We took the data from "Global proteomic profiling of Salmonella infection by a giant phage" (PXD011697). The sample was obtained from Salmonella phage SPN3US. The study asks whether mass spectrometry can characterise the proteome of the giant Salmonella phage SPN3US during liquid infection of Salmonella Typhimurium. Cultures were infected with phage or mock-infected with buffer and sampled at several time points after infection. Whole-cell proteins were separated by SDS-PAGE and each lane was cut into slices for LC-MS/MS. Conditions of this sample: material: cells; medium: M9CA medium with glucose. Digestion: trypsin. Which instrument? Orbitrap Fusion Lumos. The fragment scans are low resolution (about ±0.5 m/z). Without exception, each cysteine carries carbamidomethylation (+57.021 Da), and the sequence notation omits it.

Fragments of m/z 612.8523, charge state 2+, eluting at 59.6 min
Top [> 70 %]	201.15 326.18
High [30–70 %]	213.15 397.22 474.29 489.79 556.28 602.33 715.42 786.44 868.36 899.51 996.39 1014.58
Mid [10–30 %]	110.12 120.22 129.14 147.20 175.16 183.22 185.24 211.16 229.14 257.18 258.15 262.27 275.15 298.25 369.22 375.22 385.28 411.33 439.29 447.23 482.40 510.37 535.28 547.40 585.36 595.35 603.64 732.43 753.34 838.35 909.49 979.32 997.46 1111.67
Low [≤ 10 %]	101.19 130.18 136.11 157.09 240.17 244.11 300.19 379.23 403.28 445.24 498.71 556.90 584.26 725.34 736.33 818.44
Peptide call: LPDLAIQAQQK
Certainty: confident
Modifications: none | Elemental formula: C54H93N15O17 | Mass error: +2.2 ppm | Share of listed intensity explained: 45% | Cleavages seen: 10 of 10 | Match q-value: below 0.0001 | Precursor neutral mass: 1223.690 Da | Order not shown by the fragments: none
Fragment annotation:
147.20  y1
275.15  y2
403.28  y3
474.29  y4
602.33  y5
715.42  y6
786.44  y7
899.51  y8
1014.58  y9
1111.67  y10
556.28  y10²⁺
211.16  b2
326.18  b3
439.29  b4
510.37  b5
129.14  y1-H2O
257.18  y2-H2O
258.15  y2-NH3
183.22  a2
298.25  a3
411.33  a4
595.35  a6